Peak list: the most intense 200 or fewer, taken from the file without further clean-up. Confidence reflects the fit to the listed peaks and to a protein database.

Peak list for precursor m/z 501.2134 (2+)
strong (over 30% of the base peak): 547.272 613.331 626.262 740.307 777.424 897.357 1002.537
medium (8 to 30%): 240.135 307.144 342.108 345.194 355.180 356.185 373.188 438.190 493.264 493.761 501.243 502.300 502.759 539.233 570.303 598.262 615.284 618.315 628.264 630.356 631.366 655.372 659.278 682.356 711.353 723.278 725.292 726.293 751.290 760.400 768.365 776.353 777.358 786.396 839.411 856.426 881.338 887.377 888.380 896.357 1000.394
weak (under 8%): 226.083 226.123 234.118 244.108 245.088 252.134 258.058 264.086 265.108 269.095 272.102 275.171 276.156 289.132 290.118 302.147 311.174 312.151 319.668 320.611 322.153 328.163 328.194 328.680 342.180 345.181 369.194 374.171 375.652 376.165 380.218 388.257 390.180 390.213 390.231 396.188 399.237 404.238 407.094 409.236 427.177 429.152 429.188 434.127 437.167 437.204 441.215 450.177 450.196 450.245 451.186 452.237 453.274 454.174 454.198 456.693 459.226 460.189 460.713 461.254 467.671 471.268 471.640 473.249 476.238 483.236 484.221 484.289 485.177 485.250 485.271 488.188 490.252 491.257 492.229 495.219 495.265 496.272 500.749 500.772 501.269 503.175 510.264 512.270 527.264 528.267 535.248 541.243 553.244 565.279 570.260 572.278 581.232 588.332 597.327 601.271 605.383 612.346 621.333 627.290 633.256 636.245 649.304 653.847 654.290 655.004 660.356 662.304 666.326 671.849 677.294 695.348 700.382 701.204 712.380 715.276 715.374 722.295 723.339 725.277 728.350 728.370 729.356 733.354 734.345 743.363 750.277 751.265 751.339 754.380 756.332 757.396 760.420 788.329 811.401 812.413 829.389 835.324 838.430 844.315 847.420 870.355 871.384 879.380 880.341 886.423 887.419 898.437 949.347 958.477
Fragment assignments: 740.307 (y6) | 626.262 (y5) | 887.377 (y7) | 438.190 (y3) | 539.233 (y4) | 723.278 (y6-NH3) | 307.144 (y2) | 888.380 (y7 M+1) | 722.295 (y6-H2O) | 376.165 (b3) | 245.088 (b2-NH3) | 450.196 (internal FNST) | 870.355 (y7-NH3) | 289.132 (y2-H2O) | 244.108 (b2-H2O) | 290.118 (y2-NH3)
Likeliest peptide: NFNSTMC[+57.0215]K [0.99]
Chemical formula: C40H64N12O14S2
Monoisotopic mass: 1000.4106 Da
Bond coverage: 6 of 7
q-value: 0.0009
Order taken from the database: C7-K8

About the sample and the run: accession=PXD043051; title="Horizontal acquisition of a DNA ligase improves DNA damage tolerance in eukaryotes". This sample is of Adineta vaga origin. Sample conditions: material: whole animal soluble protein extract. Peptides were produced with trypsin as the protease. The peptides were measured on timsTOF Pro.